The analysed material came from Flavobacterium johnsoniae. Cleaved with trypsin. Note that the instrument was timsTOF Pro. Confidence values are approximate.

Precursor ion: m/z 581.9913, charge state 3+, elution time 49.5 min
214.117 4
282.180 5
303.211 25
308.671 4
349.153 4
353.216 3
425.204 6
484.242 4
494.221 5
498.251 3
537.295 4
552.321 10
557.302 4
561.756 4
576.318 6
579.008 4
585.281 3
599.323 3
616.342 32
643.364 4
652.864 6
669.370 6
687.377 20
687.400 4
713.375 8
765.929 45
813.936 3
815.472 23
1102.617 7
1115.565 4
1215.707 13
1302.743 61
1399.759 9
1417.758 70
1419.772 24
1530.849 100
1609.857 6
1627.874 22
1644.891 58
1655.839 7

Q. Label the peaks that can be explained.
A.
303.211	y2 +KR
616.342	y5 +PTD
308.671	y5²⁺
687.377	y6 +A
815.472	y7 +K
1102.617	y10 +SSL
1215.707	y11 +L
1302.743	y12 +S
1417.758	y13 +D
1530.849	y14 +L
765.929	y14²⁺
1644.891	y15 +N
214.117	b2 +VN
599.323	y5-NH3
669.370	y6-H2O
643.364	y12-NH3²⁺
1399.759	y13-H2O
1627.874	y15-NH3
813.936	y15-H2O²⁺
425.204	b4-NH3
576.318	precursor-NH3³⁺

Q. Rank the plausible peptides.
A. VNLDSLSSLKAPTDKR (very strong)

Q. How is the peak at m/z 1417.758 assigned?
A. Ion: y13. m/z: 1417.758. Corresponds to the last 13 residues (DSLSSLKAPTDKR), charge 1+.